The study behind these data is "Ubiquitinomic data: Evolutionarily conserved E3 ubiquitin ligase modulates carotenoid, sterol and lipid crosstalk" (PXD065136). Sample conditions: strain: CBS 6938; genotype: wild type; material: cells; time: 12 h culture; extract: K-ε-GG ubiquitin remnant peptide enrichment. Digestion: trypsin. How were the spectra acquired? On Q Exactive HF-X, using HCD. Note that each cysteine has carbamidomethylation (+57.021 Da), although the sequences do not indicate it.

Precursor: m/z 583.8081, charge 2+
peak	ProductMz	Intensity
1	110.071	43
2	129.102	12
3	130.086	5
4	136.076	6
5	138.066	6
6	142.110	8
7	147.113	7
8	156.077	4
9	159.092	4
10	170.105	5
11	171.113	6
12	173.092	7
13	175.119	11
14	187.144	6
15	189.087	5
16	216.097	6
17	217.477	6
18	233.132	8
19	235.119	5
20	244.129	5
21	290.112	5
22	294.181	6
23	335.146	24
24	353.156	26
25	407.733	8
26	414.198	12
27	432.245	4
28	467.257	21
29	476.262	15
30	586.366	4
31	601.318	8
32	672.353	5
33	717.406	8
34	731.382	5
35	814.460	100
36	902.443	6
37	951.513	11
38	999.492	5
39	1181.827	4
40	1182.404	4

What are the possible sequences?
SQHPMVVNVR
Assignment confidence: very strong, 99%

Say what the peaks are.
110.07 → H immonium
175.12 → y1
216.10 → b2
235.12 → internal HP
335.15 → b3-H2O
353.16 → b3
407.73 → y7++
476.26 → y8++
586.37 → y5
717.41 → y6
814.46 → y7
951.51 → y8
Probable second peptide in the scan: KHTPDAVPTEAPVEEK/3 at m/z 583.30, with y1 147.11, y5 601.32, y6 672.35, y8 902.44, y9 999.49